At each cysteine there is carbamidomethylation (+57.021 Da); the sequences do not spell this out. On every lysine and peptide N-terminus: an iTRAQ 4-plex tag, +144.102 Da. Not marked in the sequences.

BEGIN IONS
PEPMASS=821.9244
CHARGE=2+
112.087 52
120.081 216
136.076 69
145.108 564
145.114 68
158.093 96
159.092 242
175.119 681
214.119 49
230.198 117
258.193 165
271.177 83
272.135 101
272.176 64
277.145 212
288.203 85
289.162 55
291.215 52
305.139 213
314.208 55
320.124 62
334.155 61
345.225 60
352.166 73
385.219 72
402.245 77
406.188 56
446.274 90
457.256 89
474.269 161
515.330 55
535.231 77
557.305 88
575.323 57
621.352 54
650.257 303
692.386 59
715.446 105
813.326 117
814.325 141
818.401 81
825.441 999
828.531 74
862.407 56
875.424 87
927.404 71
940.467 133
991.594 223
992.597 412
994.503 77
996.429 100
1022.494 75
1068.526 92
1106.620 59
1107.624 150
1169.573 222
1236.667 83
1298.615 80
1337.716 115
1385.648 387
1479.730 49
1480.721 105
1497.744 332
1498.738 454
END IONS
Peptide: ISETQDGFFWLR
Certainty: 99%
Mods: only the fixed ones | Chemical formula: C74[13C]3H111N18[15N]O21 | Calculated monoisotopic mass: 1641.8273 Da | Error: +4.2 ppm | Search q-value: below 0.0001 | Organism: Mus musculus
Annotation: 175.119 = y1 +R, 288.203 = y2 +L, 621.352 = y4 +FW, 825.441 = y6 +GF, 940.467 = y7 +D, 1068.526 = y8 +Q, 1298.615 = y10 +ET, 1385.648 = y11 +S, 258.193 = b1 +I, 345.225 = b2 +S, 474.269 = b3 +E, 818.401 = b6 +TQD, 875.424 = b7 +G, 1022.494 = b8 +F, 158.093 = y1-NH3, 271.177 = y2-NH3, 457.256 = y3-NH3, 557.305 = b4-H2O, 230.198 = a1, 446.274 = a3, 994.503 = a8, 320.124 = int(DGF), 334.155 = int(FW), 352.166 = int(GFF), 112.087 = immonium R-NH3, 120.081 = immonium F, 159.092 = immonium W, 145.108 = cleaved tag

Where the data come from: The sample analysed here came from Mus musculus. The sample: material: sperm; itraq mix: Cmtm4 knockout and wild type. Digestion: trypsin. The mass spectrometer was Q Exactive.